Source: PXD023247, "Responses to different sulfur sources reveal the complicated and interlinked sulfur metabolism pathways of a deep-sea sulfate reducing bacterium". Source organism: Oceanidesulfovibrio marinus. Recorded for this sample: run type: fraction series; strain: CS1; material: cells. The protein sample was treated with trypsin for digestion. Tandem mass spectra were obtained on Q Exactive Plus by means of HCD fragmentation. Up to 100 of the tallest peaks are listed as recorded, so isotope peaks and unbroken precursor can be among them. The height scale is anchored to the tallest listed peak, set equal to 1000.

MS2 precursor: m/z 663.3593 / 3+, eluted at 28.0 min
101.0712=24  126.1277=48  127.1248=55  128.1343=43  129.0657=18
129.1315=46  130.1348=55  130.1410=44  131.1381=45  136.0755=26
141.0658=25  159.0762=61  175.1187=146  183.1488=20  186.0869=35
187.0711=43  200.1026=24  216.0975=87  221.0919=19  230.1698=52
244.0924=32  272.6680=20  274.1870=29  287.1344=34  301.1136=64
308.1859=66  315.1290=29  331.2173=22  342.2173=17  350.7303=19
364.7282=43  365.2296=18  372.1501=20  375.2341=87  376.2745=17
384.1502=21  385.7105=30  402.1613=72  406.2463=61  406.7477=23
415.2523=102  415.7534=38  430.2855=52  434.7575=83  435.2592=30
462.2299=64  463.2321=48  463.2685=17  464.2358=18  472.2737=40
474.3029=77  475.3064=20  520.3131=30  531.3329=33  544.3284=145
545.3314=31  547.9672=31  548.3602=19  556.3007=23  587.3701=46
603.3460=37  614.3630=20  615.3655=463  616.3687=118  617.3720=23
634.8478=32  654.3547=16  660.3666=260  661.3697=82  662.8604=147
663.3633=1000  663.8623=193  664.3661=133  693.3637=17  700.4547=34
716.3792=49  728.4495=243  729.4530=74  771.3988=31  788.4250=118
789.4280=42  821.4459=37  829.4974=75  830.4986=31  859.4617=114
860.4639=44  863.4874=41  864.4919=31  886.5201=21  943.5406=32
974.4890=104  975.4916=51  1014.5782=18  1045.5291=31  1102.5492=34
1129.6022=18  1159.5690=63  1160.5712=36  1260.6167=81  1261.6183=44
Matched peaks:
| m/z | ion |
|---|---|
| 101.0712 | immonium Q |
| 126.1277 | tag reporter |
| 127.1248 | tag reporter |
| 128.1343 | tag reporter |
| 129.0657 | internal-GA |
| 129.1315 | tag reporter |
| 130.1348 | tag reporter |
| 130.1410 | tag reporter |
| 131.1381 | tag reporter |
| 141.0658 | internal-TG-18 |
| 159.0762 | internal-TG |
| 175.1187 | y(1) |
| 186.0869 | internal-NA |
| 187.0711 | internal-AD |
| 200.1026 | internal-AQ |
| 216.0975 | internal-TGG |
| 230.1698 | intact tag |
| 244.0924 | internal-GAD |
| 274.1870 | y(2) |
| 287.1344 | internal-TGGA |
| 301.1136 | internal-GGAD |
| 315.1290 | internal-DAQ |
| 331.2173 | b(1) |
| 372.1501 | internal-DAQG |
| 375.2341 | y(3) |
| 385.7105 | y(7)-18^2 |
| 430.2855 | b(2) |
| 474.3029 | y(4) |
| 475.3064 | y(4) 13C |
| 544.3284 | b(3) |
| 545.3314 | b(3) 13C |
| 587.3701 | a(4) |
| 603.3460 | y(5) |
| 615.3655 | b(4) |
| 616.3687 | b(4) 13C |
| 617.3720 | b(4) 13C2 |
| 660.3666 | y(6) |
| 661.3697 | y(6) 13C |
| 700.4547 | a(5) |
| 728.4495 | b(5) |
| 729.4530 | b(5) 13C |
| 771.3988 | y(7)-17 |
| 788.4250 | y(7) |
| 789.4280 | y(7) 13C |
| 829.4974 | b(6) |
| 830.4986 | b(6) 13C |
| 859.4617 | y(8) |
| 860.4639 | y(8) 13C |
| 886.5201 | b(7) |
| 943.5406 | b(8) |
| 974.4890 | y(9) |
| 975.4916 | y(9) 13C |
| 1014.5782 | b(9) |
| 1045.5291 | y(10) |
| 1102.5492 | y(11) |
| 1129.6022 | b(10) |
| 1159.5690 | y(12) |
| 1160.5712 | y(12) 13C |
| 1260.6167 | y(13) |
| 1261.6183 | y(13) 13C |
Candidates:
1) (tmt)-TVNAITGGADAQGEVTVR	0.99
Modifications: a TMT 6/10/11-plex tag on the N-terminus
Molecular formula: C80[13C]4H143N24[15N]O30
Theoretical neutral mass: 1987.0537 Da
Intensity explained: 59%
Cleavages seen: 17 of 17
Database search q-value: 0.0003
Protein: 2-isopropylmalate synthase (leuA, A0A6P1ZK87)
Protein positions: 448-465
Taxon: Oceanidesulfovibrio marinus
Precursor neutral mass: 1987.056 Da
Cleavage: one end was not made by the enzyme